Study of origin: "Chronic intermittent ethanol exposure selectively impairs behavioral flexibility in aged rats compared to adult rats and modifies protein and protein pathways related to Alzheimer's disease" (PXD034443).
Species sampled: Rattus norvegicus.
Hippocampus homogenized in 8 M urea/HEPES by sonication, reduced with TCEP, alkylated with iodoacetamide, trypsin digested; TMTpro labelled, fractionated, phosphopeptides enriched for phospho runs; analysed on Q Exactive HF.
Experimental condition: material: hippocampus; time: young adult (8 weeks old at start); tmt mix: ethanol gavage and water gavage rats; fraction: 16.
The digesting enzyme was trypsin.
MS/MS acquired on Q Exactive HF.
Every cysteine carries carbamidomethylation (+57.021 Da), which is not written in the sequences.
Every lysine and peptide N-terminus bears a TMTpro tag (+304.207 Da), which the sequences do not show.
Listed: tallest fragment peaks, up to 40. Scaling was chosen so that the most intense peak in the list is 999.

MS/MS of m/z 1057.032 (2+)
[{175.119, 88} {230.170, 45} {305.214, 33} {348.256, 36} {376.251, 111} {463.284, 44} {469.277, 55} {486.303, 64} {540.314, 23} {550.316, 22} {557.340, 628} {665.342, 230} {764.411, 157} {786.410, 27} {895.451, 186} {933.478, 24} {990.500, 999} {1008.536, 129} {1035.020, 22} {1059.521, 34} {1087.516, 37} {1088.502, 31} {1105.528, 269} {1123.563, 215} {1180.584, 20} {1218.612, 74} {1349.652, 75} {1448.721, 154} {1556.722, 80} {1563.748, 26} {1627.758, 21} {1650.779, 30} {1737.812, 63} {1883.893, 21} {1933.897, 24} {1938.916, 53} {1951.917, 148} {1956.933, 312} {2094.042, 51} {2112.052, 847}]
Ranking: {"ASSDVMLN[+0.9840]GFGGDAPTLR": "secure, 99%"}
Mods: deamidation on N8
Matched intensity: 72%
Bonds covered: 13 of 17
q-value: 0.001
Measured neutral mass: 2112.049 Da
Order not shown by the fragments: G11-D13, P15-L17
Assignments:
- 175.12: y1
- 486.30: y4
- 557.34: y5
- 786.41: y8
- 933.48: y9
- 990.50: y10
- 1105.53: y11
- 1218.61: y12
- 1349.65: y13
- 1448.72: y14
- 1563.75: y15
- 1650.78: y16
- 1737.81: y17
- 376.25: b1
- 463.28: b2
- 550.32: b3
- 665.34: b4
- 764.41: b5
- 895.45: b6
- 1008.54: b7
- 1123.56: b8
- 1180.58: b9
- 1556.72: b13
- 1627.76: b14
- 469.28: y4-NH3
- 540.31: y5-NH3
- 1087.52: y11-H2O
- 1088.50: y11-NH3
- 348.26: a1
- 305.21: cleaved tag